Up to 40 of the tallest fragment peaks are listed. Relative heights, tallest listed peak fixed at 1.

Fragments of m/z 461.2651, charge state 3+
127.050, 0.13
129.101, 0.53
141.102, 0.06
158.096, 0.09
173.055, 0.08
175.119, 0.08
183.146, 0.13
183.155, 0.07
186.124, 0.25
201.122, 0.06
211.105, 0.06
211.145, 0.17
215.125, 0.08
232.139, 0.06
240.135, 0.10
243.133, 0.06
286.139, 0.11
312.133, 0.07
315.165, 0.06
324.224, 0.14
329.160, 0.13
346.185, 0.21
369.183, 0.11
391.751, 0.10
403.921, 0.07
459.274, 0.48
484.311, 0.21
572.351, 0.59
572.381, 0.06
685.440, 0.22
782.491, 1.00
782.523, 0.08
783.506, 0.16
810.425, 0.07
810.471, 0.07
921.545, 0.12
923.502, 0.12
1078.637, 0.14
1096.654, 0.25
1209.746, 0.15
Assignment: GDLEGKPILLNGR
Assignment confidence: 99%
Modified residues: none
Formula: C60H104N18O19
Theoretical neutral mass: 1380.7725 Da
Mass error: +0.7 ppm
Share of listed intensity explained: 67%
Bond coverage: 10 of 12
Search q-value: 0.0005
Species: Mus musculus
Measured neutral mass: 1380.773 Da
Stretches of unproven order: G1-D2, G5-K6
Peak assignments:
173.055,b2
175.119,y1
186.124,internal GK
211.145,internal PI
232.139,y2
243.133,internal LE
286.139,b3
315.165,internal EGK
329.160,y3-17
346.185,y3
391.751,y7^2
459.274,y4
484.311,y9^2
572.351,y5
685.440,y6
782.491,y7
810.425,b8
923.502,b9
1078.637,y10-18
1096.654,y10
1209.746,y11

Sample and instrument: Sample organism: Mus musculus. Sample conditions: strain: C57BL/6J; material: periodontal ligament, distal side (tension); treatment: none (contralateral control molar); time: 14 days. The digest was prepared with trypsin. Acquisition was done on TripleTOF 5600.